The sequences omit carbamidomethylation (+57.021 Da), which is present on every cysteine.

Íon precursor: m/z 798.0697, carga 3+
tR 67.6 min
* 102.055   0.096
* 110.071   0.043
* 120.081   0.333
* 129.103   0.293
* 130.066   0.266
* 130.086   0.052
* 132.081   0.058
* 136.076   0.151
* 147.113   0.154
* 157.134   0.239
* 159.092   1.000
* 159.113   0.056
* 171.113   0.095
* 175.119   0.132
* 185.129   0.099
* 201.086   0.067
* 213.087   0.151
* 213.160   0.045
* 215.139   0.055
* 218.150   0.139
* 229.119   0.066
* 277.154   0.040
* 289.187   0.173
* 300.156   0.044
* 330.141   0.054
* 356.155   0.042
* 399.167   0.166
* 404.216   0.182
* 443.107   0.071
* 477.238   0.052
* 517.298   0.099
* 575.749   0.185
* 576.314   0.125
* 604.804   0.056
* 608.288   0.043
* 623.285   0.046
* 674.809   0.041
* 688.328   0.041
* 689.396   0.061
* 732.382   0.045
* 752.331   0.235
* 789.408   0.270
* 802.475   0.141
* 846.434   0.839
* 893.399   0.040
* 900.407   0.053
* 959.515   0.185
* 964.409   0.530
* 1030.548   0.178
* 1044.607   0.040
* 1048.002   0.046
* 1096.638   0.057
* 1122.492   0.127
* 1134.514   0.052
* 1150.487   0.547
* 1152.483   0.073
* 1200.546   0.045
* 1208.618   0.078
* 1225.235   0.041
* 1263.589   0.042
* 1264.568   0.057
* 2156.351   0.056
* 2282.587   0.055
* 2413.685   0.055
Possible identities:
1. KM(ox)AEFEPDWIVAIGGGSALDAAK	0.99
Mods: oxidation on M2; Calculated monoisotopic mass: 2391.1780 Da; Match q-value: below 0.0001; Neutral mass: 2391.187 Da
Matched peaks:
Imm-E	102.06
Imm-F	120.08
y1-18	129.10
y1-17	130.09
y1	147.11
internal AI-28	157.13
Imm-W	159.09
internal VA	171.11
internal AI	185.13
internal AE	201.09
internal PD	213.09
internal IV	213.16
y2	218.15
internal LD	229.12
y3	289.19
internal ALD	300.16
internal PDW	399.17
y4	404.22
y5	517.30
b9^2	575.75
b5	623.29
b6-64	688.33
y8	732.38
b6	752.33
y9	789.41
y10	846.43
b8-64	900.41
y11	959.52
b8	964.41
y12	1030.55
a9	1122.49
b9	1150.49

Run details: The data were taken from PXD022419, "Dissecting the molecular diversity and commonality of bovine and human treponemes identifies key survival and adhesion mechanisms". Conditions of this sample: material: cell pellet. Enzymatic digestion was performed using trypsin. Instrument used: Q Exactive.